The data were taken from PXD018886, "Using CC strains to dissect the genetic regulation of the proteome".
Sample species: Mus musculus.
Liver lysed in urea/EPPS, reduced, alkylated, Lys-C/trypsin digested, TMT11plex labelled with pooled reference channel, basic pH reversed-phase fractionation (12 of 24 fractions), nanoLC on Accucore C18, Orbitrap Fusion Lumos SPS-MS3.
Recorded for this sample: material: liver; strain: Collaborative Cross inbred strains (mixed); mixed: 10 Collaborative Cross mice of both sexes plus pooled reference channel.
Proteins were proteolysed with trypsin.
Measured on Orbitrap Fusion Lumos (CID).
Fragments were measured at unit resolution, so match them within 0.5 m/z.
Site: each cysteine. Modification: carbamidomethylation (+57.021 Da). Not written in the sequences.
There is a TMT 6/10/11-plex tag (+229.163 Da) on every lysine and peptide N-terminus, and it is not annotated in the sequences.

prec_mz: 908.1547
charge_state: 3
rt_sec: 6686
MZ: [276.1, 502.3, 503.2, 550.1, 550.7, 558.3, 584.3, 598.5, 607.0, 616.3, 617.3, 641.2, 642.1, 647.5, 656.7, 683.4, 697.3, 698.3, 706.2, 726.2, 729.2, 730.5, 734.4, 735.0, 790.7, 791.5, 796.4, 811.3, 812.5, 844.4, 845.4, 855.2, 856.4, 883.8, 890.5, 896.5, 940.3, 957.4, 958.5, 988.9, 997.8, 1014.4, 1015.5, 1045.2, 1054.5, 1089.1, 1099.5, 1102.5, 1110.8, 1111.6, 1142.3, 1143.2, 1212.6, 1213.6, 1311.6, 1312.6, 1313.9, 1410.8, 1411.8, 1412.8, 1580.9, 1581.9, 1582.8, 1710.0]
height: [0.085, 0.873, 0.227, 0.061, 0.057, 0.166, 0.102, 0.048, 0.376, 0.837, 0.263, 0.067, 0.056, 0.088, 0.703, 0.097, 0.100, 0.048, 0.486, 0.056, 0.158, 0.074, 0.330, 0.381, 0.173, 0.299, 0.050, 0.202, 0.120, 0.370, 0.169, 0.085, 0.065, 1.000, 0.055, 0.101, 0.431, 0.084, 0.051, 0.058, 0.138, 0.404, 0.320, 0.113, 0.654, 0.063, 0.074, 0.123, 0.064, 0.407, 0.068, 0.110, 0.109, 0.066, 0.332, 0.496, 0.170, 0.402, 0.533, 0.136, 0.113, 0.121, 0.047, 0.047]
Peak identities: 276.1 (y2), 502.3 (y4), 503.2 (y4 13C), 558.3 (b3), 607.0 (b9²⁺), 616.3 (y5), 617.3 (y5 13C), 656.7 (y12²⁺), 706.2 (y13²⁺ or b11²⁺), 729.2 (y6), 734.4 (b12²⁺), 790.7 (b13²⁺), 844.4 (y7), 845.4 (y7 13C), 855.2 (b14²⁺), 883.8 (b15²⁺), 940.3 (b16²⁺), 957.4 (y8), 958.5 (y8 13C), 997.8 (b17²⁺), 1014.4 (y9), 1015.5 (y9 13C), 1045.2 (b18-H2O²⁺), 1054.5 (b18²⁺), 1099.5 (b8), 1111.6 (b19²⁺), 1212.6 (b9), 1213.6 (b9 13C), 1311.6 (b10), 1312.6 (y12), 1410.8 (b11), 1411.8 (y13), 1412.8 (y13 13C), 1580.9 (b13), 1581.9 (b13 13C)
Peptide call: LSQPAEEDLVVGLQGLDLNPETR - secure, 99%
Modifications: only the fixed ones; Elemental formula: C115[13C]4H197N30[15N]O41; Theoretical neutral mass: 2721.4388 Da; Matched intensity: 80%; Bond coverage: 14 of 22; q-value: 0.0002; Source protein: Protein deacetylase HDAC6 (Hdac6, Q9Z2V5); Location: 58-80; Taxon: Mus musculus; Observed mass: 2721.442 Da